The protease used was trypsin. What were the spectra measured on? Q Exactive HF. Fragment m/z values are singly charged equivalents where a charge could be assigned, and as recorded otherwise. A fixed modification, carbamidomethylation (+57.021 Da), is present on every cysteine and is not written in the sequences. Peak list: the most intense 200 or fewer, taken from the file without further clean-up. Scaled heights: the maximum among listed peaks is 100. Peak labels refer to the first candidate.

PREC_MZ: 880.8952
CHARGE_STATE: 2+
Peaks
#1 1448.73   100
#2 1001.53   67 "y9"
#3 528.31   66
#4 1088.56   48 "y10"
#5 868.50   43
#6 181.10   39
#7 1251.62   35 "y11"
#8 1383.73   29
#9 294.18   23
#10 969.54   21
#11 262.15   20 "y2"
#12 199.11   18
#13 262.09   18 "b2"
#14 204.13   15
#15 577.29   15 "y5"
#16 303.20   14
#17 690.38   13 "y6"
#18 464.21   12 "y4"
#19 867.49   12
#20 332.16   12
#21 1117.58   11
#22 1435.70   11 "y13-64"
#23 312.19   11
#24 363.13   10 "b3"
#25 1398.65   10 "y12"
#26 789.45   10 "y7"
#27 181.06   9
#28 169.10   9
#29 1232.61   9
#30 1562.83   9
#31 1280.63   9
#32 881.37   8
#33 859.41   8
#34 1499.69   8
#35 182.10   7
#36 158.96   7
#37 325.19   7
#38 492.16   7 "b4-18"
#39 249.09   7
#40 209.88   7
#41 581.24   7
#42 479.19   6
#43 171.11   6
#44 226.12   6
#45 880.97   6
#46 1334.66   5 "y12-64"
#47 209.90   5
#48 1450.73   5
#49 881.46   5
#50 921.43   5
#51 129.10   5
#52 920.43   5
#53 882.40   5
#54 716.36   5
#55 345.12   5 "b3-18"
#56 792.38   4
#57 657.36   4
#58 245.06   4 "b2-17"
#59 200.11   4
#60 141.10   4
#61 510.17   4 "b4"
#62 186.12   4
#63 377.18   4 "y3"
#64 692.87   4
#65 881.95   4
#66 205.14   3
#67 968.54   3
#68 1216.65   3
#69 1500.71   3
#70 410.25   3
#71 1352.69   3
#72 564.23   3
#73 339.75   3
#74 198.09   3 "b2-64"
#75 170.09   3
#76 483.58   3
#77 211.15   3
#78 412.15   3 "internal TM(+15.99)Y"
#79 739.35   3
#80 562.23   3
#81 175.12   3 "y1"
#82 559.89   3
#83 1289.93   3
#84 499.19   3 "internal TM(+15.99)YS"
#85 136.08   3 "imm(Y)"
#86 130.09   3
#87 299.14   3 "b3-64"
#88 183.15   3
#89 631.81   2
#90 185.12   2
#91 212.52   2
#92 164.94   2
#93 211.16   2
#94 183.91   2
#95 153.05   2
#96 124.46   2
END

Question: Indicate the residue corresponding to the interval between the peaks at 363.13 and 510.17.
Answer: The match is methionine (M) with oxidation: gap 147.04, residue mass 147.04.

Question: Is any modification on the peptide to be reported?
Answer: Yes, the following: oxidation on M2 and oxidation on M4.

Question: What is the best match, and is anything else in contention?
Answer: NM(+15.99)TM(+15.99)YSPDVILSDSR, near certain

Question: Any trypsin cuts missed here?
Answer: There are none.

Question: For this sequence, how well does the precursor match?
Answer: m/z (calc) = 880.8951; error = +0.1 ppm.

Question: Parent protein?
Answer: Putative glycosyltransferase (NVIE_004520, A0A060HM41), residues 96 to 110.